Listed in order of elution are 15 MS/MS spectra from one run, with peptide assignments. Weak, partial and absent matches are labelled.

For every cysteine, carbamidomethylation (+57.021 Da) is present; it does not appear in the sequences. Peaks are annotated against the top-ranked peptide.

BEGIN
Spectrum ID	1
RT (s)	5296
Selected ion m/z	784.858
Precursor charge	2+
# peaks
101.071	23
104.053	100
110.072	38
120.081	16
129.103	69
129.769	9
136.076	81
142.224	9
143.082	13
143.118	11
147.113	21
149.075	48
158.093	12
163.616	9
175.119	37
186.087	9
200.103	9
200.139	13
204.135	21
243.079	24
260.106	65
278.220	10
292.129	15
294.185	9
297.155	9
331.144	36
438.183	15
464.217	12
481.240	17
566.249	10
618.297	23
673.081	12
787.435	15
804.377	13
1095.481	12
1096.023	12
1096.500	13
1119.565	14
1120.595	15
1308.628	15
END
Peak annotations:
ion	m/z
y1 +K	147.113
y2 +G	204.135
y4 +NY	481.240
y5 +H	618.297
y6 +W	804.377
b2 +MQ	260.106
b3 +A	331.144
y1-H2O	129.103
y4-NH3	464.217
b2-NH3	243.079
internal-AA	143.082
internal-QA	200.103
internal-YQ	292.129
internal-QWHN	566.249
imm. Q	101.071
imm. M	104.053
imm. H	110.072
imm. Y	136.076
Peptide: MQAAAYQWHNYGK via the M+1 peak (firm, 98%)
Molecular formula: C71H98N20O19S
Intensity explained: 64%
Species: Bordetella bronchiseptica

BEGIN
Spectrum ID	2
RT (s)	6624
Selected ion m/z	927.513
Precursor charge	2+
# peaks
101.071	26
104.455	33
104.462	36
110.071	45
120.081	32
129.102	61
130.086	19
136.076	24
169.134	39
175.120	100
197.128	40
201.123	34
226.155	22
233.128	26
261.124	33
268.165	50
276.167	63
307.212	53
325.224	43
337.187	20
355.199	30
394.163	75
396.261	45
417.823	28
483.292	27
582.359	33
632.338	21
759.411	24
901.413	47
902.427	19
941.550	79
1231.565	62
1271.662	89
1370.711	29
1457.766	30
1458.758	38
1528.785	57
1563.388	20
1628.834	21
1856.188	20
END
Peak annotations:
ion	m/z
y1 +R	175.120
y2 +T	276.167
y5 +QVE	632.338
y8 +PLV	941.550
y11 +SNE	1271.662
y12 +V	1370.711
y13 +S	1457.766
y14 +A	1528.785
b2 +KP	226.155
b3 +V	325.224
b4 +A	396.261
b5 +S	483.292
b6 +V	582.359
b3-H2O	307.212
internal-PV-CO	169.134
internal-PV	197.128
internal-PVA	268.165
internal-PVAS	355.199
imm. Q	101.071
y13+i	1458.758
Peptide: KPVASVSNEPLVQVETR via the M+1 peak (firm, 99%)
Molecular formula: C80H137N23O27
Intensity explained: 57%
Species: Bordetella bronchiseptica

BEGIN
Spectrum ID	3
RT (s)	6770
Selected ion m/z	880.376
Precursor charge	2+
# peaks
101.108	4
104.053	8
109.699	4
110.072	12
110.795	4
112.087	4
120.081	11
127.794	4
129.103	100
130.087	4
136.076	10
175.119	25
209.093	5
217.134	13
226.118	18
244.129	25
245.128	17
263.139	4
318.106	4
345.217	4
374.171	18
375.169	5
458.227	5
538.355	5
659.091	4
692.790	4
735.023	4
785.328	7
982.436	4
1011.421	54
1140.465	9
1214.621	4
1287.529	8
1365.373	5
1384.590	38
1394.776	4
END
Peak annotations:
ion	m/z
y1 +R	175.119
y6	785.328
y8 +PE	1011.421
y9 +E	1140.465
y10 +F	1287.529
y11 +P	1384.590
y11^2	692.790
b3 +MDK	375.169
y3-NH3	374.171
internal-PF-CO	217.134
internal-DK	244.129
internal-PF	245.128
imm. K	101.108
imm. M	104.053
imm. R-NH3	112.087
imm. F	120.081
Peptide: MDKPFEPECSFSER via the M+1 peak (good, 90%)
Molecular formula: C75H111N19O26S2
Intensity explained: 55%
Species: Bordetella bronchiseptica

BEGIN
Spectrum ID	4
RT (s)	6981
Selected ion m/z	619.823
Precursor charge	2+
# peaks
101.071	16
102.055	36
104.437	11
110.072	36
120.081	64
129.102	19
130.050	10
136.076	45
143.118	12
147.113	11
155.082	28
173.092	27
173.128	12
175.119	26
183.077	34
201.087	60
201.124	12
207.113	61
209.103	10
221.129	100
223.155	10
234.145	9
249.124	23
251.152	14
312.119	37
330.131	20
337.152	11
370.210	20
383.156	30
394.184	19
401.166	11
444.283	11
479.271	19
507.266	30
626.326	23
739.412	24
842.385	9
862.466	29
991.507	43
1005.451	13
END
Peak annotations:
ion	m/z
y3 +HIT	370.210
y6 +GQA	626.326
y7 +L	739.412
b2 +EA	201.087
b3 +E	330.131
b4 +A	401.166
b2-H2O	183.077
b3-H2O	312.119
b4-H2O	383.156
a1	102.055
a2	173.092
internal-GQAH	394.184
imm. Q	101.071
imm. H	110.072
Peptide: EAEAVLGQAHIT (firm, 99%)
Molecular formula: C53H87N15O19
Intensity explained: 38%
Species: Bordetella bronchiseptica

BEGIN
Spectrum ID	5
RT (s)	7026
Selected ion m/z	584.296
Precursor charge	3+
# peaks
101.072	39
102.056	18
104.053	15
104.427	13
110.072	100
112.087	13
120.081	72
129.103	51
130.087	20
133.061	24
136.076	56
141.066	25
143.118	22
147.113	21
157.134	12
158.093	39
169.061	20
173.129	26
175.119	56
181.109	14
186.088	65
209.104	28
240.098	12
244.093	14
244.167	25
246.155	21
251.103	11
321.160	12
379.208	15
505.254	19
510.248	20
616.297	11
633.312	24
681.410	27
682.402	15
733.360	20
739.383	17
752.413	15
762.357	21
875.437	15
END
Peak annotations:
ion	m/z
y1 +R	175.119
y2 +A	246.155
y4 +MQ	505.254
y5 +Q	633.312
y6 +E	762.357
y12^2	733.360
b2 +AN	186.088
b8	875.437
b2-NH3	169.061
a2	158.093
imm. Q	101.072
imm. E	102.056
imm. M	104.053
imm. R-NH3	112.087
imm. Y	136.076
Peptide: ANVGDRYVLEQMQAR via the M+1 peak (firm, 99%)
Molecular formula: C73H120N24O24S
Intensity explained: 41%
Species: Bordetella bronchiseptica

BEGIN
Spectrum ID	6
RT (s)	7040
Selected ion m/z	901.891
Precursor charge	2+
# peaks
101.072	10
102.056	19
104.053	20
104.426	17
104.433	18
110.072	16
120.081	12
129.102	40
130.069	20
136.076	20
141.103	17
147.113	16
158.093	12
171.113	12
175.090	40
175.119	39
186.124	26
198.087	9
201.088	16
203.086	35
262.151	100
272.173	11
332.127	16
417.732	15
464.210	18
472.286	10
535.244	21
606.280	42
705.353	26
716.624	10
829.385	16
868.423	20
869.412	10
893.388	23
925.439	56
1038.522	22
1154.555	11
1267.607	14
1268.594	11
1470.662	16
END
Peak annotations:
ion	m/z
y1 +R	175.119
y2 +S	262.151
y4 +SD	464.210
y5 +A	535.244
y6 +A	606.280
y7 +V	705.353
y8 +Y	868.423
y9 +G	925.439
y10 +L	1038.522
b2 +MA	203.086
b3 +E	332.127
y1-NH3	158.093
a2	175.090
internal-LG	171.113
internal-AE	201.088
imm. E	102.056
imm. M	104.053
imm. Y	136.076
Peptide: MAESDNDLGYVAASDSR via the M+2 peak (firm, 98%)
Molecular formula: C72H113N21O31S
Intensity explained: 61%
Species: Bordetella bronchiseptica

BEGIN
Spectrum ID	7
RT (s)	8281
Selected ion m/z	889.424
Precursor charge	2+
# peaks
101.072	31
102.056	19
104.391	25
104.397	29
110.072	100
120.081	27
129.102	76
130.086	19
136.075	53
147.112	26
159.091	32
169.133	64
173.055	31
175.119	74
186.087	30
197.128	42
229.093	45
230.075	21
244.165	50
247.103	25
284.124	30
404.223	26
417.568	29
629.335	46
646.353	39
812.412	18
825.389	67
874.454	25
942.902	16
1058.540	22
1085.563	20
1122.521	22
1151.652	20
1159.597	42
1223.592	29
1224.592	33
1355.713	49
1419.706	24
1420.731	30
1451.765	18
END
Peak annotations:
ion	m/z
y1 +R	175.119
y4 +AGT	404.223
y6 +LE	646.353
y8 +ID	874.454
y11 +TTM[Oxidation]	1223.592
y13 +PV	1419.706
b2 +GD	173.055
b3 +G	230.075
y6-NH3	629.335
y10-CH4SO	1058.540
y11-CH4SO	1159.597
y13-CH4SO	1355.713
imm. Q	101.072
imm. E	102.056
y11+i	1224.592
Peptide: GDGQPVTTM[Oxidation]IDLEAGTR via the M+1 peak (firm, 98%)
Molecular formula: C72H121N21O29S
Intensity explained: 36%
Species: Bordetella bronchiseptica

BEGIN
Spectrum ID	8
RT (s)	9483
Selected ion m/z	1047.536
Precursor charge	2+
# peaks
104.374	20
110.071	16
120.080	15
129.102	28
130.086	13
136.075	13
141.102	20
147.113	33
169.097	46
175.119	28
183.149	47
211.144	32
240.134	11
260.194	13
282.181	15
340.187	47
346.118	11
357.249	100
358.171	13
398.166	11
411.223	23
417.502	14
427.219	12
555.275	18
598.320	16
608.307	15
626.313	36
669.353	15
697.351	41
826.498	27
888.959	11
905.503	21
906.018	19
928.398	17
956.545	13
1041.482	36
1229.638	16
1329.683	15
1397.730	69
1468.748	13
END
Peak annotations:
ion	m/z
y1 +K	147.113
y2 +I	260.194
y3 +P	357.249
y8	826.498
y13	1229.638
y15 +PA	1397.730
b2 +AP	169.097
b3 +I	282.181
b4 +E	411.223
b6 +SG	555.275
b7 +A	626.313
b8 +A	697.351
y1-H2O	129.102
y1-NH3	130.086
b7-H2O	608.307
a2	141.102
a7	598.320
a8	669.353
internal-PI-CO	183.149
internal-PI	211.144
internal-AAP	240.134
internal-PIE	340.187
internal-PIES	427.219
Peptide: APIESGAAPAGSGSN[Deamidated]GVEAIPIK (good, 90%)
Molecular formula: C90H148N24O33
Intensity explained: 71%
Species: Bordetella bronchiseptica

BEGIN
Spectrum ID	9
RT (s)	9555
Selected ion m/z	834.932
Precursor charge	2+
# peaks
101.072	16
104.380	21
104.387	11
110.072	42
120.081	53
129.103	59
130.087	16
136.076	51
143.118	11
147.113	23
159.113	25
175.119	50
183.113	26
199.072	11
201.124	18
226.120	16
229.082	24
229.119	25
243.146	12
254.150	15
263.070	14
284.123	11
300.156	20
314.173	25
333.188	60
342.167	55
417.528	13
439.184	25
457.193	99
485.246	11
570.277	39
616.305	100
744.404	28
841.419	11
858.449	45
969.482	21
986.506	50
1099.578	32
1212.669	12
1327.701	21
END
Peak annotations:
ion	m/z
y1 +R	175.119
y3 +AS	333.188
y6 +PAD	616.305
y7 +K	744.404
y8 +N	858.449
y9 +Q	986.506
y10 +L	1099.578
y11 +L	1212.669
y12 +D	1327.701
b2 +[Formyl]-EA	229.082
b3 +I	342.167
b4 +D	457.193
b5 +L	570.277
y8-NH3	841.419
y9-NH3	969.482
y9-NH3^2	485.246
b4-H2O	439.184
a3	314.173
internal-ID-CO	201.124
internal-ID	229.119
internal-NK	243.146
internal-PAD	284.123
internal-AID	300.156
imm. Q	101.072
Peptide: [Formyl]-EAIDLLQNKPADASR (good, 90%)
Molecular formula: C70H117N21O26
Intensity explained: 66%
Species: Bordetella bronchiseptica

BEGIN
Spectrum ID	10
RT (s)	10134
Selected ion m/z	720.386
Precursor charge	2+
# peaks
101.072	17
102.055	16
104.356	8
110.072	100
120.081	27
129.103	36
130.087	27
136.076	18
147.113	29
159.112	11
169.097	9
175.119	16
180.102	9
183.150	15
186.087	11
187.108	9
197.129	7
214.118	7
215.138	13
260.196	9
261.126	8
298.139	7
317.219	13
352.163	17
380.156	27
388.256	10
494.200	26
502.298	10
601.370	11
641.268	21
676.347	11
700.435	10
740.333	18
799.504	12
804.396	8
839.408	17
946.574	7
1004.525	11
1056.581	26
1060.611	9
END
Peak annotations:
ion	m/z
y1 +K	147.113
y2 +L	260.196
y3 +G	317.219
y4 +A	388.256
y5 +N	502.298
y6 +V	601.370
y7 +V	700.435
y8 +V	799.504
y9 +F	946.574
y10 +N	1060.611
b3 +[Formyl]-VDH	380.156
b4 +N	494.200
b5 +F	641.268
b6 +V	740.333
b7 +V	839.408
y1-H2O	129.103
y1-NH3	130.087
a3	352.163
internal-NA	186.087
internal-VN	214.118
imm. H	110.072
imm. F	120.081
Peptide: [Formyl]-VDHNFVVVNAGLK (good, 90%)
Molecular formula: C65H102N18O19
Intensity explained: 68%
Species: Bordetella bronchiseptica

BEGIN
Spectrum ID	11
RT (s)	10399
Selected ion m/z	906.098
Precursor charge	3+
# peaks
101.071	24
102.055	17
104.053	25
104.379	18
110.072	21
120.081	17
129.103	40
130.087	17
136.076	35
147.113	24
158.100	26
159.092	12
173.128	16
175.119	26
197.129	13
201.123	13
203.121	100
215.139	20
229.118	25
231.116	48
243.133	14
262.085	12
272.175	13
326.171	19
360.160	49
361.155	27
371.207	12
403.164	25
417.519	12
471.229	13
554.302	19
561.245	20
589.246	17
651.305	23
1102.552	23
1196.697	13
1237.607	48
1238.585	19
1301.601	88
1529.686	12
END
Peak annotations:
ion	m/z
y1 +K	147.113
y5	554.302
y12	1301.601
y12^2	651.305
y14 +EV	1529.686
b2 +MV	231.116
b3 +E	360.160
y1-H2O	129.103
y1-NH3	130.087
y12-CH4SO	1237.607
a2	203.121
internal-TV-CO	173.128
internal-VP	197.129
internal-TV	201.123
internal-LT	215.139
internal-VE	229.118
internal-EL	243.133
internal-EVP	326.171
imm. Q	101.071
imm. E	102.055
imm. M	104.053
imm. H	110.072
Peptide: MVELTVDGNQVEVPEGSM[Oxidation]VMHAAQK via the M+1 peak (tentative, 45%); alternatively MVELTVDGNQVEVPEGSMVM[Oxidation]HAAQK via the M+1 peak (tentative, 40%)
Too few site-determining ions to place the modification firmly.
Species: Bordetella bronchiseptica

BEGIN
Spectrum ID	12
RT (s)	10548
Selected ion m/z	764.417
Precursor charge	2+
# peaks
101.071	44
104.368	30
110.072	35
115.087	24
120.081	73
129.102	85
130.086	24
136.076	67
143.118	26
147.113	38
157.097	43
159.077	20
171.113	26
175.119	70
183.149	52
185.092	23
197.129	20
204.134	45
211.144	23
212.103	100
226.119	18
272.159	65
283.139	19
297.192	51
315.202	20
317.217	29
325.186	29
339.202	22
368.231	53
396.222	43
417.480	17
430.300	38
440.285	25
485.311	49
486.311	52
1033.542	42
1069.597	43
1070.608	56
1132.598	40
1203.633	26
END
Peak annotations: -
Peptide: none found

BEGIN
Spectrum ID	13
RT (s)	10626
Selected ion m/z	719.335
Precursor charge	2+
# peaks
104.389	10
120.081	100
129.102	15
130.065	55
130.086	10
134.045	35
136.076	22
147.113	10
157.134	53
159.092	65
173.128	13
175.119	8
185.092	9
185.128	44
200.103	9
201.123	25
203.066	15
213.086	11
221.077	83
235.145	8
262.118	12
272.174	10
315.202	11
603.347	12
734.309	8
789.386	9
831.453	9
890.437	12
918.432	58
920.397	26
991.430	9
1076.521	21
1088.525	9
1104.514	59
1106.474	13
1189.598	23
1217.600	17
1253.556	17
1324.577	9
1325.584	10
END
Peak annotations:
ion	m/z
y1 +D	134.045
y2 +S	221.077
y7	920.397
y9 +AD	1106.474
y10 +F	1253.556
y11 +A	1324.577
b2 +IA	185.128
b7	789.386
b8 +E	918.432
b9 +W	1104.514
b10 +L	1217.600
y2-H2O	203.066
a2	157.134
a8	890.437
a9	1076.521
a10	1189.598
internal-LS-CO	173.128
internal-LS	201.123
imm. F	120.081
imm. W	159.092
y11+i	1325.584
Peptide: IAFADRDEWLSD (firm, 99%)
Molecular formula: C64H92N16O22
Intensity explained: 74%
Species: Bordetella bronchiseptica

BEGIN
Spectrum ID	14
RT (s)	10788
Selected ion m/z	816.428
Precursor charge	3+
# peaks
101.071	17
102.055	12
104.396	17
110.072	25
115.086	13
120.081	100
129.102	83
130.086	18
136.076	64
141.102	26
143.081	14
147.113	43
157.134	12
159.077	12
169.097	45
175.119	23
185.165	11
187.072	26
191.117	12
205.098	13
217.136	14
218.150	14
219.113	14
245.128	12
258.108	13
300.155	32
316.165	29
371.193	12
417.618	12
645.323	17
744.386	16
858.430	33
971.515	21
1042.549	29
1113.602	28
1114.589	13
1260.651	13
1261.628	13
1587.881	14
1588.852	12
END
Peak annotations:
ion	m/z
y1 +K	147.113
y15	1587.881
b2 +AP	169.097
b3 +F	316.165
y1-H2O	129.102
y1-NH3	130.086
a2	141.102
internal-AEG	258.108
internal-EVA	300.155
imm. Q	101.071
imm. E	102.055
imm. F	120.081
Peptide: APFAEGGEVPATLKFEQAGEVAVK via the M+2 peak (tentative, 55%)

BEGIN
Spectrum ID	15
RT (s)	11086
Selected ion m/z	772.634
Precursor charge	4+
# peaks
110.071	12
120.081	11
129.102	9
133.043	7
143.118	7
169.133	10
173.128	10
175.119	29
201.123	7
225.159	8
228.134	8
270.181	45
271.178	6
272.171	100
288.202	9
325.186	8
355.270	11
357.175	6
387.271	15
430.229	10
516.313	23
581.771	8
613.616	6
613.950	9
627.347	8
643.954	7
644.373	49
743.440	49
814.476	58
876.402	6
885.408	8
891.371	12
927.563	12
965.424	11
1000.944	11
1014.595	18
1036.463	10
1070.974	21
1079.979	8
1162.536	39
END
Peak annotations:
ion	m/z
y1 +R	175.119
y2 +I	288.202
y3 +V	387.271
y4 +E	516.313
y5 +Q	644.373
y6 +V	743.440
y7 +A	814.476
y8 +L	927.563
y9 +S	1014.595
b17^2	885.408
b18^2 +C	965.424
b18^3	643.954
b19^2 +A	1000.944
b20^2 +A	1036.463
b21^2 +S	1079.979
y2-NH3	271.178
y5-NH3	627.347
b17-H2O^2	876.402
b21-H2O^2	1070.974
internal-SL-CO	173.128
internal-SL	201.123
internal-VQ	228.134
internal-VQE	357.175
imm. H	110.071
imm. F	120.081
imm. C(cam)	133.043
Peptide: GSGFFQHGHTYLGHATACAASLAVQEVIR via the M+2 peak (good, 90%)
Molecular formula: C136H205N41O40S
Intensity explained: 60%
Species: Bordetella bronchiseptica

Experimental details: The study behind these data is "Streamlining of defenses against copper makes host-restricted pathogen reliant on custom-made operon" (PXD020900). Organism(s): Bordetella bronchiseptica. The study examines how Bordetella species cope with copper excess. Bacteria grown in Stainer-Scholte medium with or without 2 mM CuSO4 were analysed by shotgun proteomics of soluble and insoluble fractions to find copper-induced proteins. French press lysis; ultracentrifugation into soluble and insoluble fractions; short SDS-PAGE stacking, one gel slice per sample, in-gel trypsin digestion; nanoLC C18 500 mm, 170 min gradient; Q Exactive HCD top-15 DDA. Conditions of this sample: material: cells; medium: Stainer-Scholte medium. The proteins were cleaved with trypsin. Instrument of acquisition: Q Exactive.